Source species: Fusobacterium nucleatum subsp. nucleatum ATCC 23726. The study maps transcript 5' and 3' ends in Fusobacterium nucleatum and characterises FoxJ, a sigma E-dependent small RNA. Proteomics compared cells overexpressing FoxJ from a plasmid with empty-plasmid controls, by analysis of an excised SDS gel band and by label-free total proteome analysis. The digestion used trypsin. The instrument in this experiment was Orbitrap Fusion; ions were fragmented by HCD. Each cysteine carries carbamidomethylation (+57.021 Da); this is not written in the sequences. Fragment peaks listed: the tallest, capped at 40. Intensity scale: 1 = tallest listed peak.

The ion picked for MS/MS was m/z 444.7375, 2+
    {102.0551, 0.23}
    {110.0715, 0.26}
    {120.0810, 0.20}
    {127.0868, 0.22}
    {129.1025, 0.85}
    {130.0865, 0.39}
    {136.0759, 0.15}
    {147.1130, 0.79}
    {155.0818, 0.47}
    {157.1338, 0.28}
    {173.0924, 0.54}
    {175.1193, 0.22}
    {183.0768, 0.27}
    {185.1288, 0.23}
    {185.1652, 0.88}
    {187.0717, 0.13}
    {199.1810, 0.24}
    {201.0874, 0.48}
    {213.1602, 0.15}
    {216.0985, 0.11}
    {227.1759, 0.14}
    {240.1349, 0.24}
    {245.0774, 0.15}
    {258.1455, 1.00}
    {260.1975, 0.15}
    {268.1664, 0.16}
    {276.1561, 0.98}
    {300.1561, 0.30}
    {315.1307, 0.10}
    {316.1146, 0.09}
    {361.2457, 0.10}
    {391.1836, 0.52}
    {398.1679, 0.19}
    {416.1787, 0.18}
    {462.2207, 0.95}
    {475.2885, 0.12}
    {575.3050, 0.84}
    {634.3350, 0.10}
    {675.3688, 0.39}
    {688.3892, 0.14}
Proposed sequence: EAILADEK, high
Modified residues: none; Elemental formula: C38H65N9O15; Mass error: +0.5 ppm; Intensity explained: 69%; Backbone bonds with an ion: 6 of 7; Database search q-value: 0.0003; Neutral mass: 887.460 Da
Explained peaks: y2-H2O = 258.1455, y2 = 276.1561, y4 = 462.2207, y1-H2O = 129.1025, y5 = 575.3050, y1 = 147.1130, a2 = 173.0924, y3 = 391.1836, b2 = 201.0874, y1-NH3 = 130.0865, int LAD = 300.1561, int AI-CO = 157.1338, b2-H2O = 183.0768, int IL-CO = 199.1810, a1 = 102.0551, int AI = 185.1288, int DE = 245.0774, int IL = 227.1759, y6 = 688.3892, int AD = 187.0717, int ADE = 316.1146